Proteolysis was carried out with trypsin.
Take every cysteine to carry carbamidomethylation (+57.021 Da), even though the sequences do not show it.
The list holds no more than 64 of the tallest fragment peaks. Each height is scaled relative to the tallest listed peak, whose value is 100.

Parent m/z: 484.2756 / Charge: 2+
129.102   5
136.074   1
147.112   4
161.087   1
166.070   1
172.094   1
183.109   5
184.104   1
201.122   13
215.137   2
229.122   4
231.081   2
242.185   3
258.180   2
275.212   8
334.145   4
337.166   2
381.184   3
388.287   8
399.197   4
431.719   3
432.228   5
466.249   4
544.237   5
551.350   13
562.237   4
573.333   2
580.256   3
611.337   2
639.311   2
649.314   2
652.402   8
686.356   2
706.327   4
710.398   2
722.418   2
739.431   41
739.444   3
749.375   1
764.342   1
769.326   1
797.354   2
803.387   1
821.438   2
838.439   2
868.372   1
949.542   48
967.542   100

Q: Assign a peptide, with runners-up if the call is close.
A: EVSTYIKK
Estimated probability: 99%

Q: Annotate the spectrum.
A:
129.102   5 [y1-H2O]
136.074   1 [imm. Y]
147.112   4 [y1]
161.087   1 [none]
166.070   1 [none]
172.094   1 [none]
183.109   5 [none]
184.104   1 [none]
201.122   13 [a2]
215.137   2 [none]
229.122   4 [b2]
231.081   2 [none]
242.185   3 [none]
258.180   2 [y2-NH3]
275.212   8 [y2]
334.145   4 [none]
337.166   2 [none]
381.184   3 [none]
388.287   8 [y3]
399.197   4 [none]
431.719   3 [none]
432.228   5 [none]
466.249   4 [none]
544.237   5 [none]
551.350   13 [y4]
562.237   4 [none]
573.333   2 [none]
580.256   3 [b5]
611.337   2 [none]
639.311   2 [none]
649.314   2 [none]
652.402   8 [y5]
686.356   2 [none]
706.327   4 [none]
710.398   2 [none]
722.418   2 [y6-NH3]
739.431   41 [y6]
739.444   3 [none]
749.375   1 [none]
764.342   1 [none]
769.326   1 [none]
797.354   2 [none]
803.387   1 [none]
821.438   2 [b7]
838.439   2 [none]
868.372   1 [none]
949.542   48 [none]
967.542   100 [p]

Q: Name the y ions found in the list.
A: y1, y2, y3, y4, y5 and y6.

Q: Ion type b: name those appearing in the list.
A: b2, b5 and b7.

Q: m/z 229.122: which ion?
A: The peak at m/z 229.122 is assigned to b2, which represents the first 2 residues (EV), charge 1+.

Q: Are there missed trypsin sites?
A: The peptide has 1, after K7.